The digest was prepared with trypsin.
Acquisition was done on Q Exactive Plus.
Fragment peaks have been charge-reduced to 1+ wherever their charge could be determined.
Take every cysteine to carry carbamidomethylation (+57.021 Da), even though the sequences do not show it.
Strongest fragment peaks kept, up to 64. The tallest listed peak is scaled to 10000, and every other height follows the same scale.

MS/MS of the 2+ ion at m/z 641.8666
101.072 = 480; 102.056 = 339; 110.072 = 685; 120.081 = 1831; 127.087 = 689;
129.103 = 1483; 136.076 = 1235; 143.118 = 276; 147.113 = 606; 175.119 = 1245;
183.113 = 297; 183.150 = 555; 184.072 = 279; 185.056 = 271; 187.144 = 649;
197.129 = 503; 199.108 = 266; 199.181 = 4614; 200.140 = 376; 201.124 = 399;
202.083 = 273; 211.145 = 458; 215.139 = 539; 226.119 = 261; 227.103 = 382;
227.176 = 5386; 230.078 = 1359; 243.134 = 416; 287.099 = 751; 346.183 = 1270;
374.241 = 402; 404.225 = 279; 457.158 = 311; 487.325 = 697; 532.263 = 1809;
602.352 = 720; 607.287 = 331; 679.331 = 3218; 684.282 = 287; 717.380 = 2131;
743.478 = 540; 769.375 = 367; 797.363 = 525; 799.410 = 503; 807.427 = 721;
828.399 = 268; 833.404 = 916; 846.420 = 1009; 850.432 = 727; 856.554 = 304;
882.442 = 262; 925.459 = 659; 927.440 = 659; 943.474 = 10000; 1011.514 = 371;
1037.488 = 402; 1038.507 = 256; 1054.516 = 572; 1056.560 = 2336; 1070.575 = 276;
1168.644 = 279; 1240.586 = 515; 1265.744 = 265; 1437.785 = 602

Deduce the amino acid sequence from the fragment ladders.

Taking the precursor at m/z 641.8666 with its charge of 2+, we get a neutral mass of 1281.719 Da.

y ladder, read from the C-terminal end, beginning with water plus a proton (19.018):
y1 147.113: +128.095 = K
y3 374.241: +227.128 = a gap consistent with A + R, or L/I + N, or Q + V
y4 487.325: +113.084 = L/I
y5 602.352: +115.027 = D
y6 717.380: +115.028 = tentatively D
y7 846.420: +129.040 = E
y8 943.474: +97.054 = P
y9 1056.560: +113.086 = L/I
Last y -> MH+ (whole peptide): 226.17 = tentatively L/I + L/I

What the steps support is {226.17}LPE{115.028}DL{227.128}K; they leave the rest open. Leu and Ile weigh the same, so both are written L.

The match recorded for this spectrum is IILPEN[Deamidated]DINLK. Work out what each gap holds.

II accounts for the 226.17 gap (calc. 226.168).
N[Deamidated] accounts for the 115.028 gap (calc. 115.027).
NL accounts for the 227.128 gap (calc. 227.127).
Calculated mass 1281.718 Da; observed 1281.719 Da.

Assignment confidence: 0.99
Marked peaks: 102.06 (E immonium) | 129.10 (y1-H2O) | 147.11 (y1) | 183.15 (int(LP-CO)) | 199.11 (int(PE-CO)) | 199.18 (a2) | 211.15 (int(LP)) | 227.10 (int(PE)) | 227.18 (b2) | 374.24 (y3) | 457.16 (int(PEN[Deamidated]D)) | 487.33 (y4) | 602.35 (y5) | 684.28 (int(PEN[Deamidated]DIN)) | 717.38 (y6) | 846.42 (y7) | 925.46 (y8-H2O) | 943.47 (y8) | 1056.56 (y9)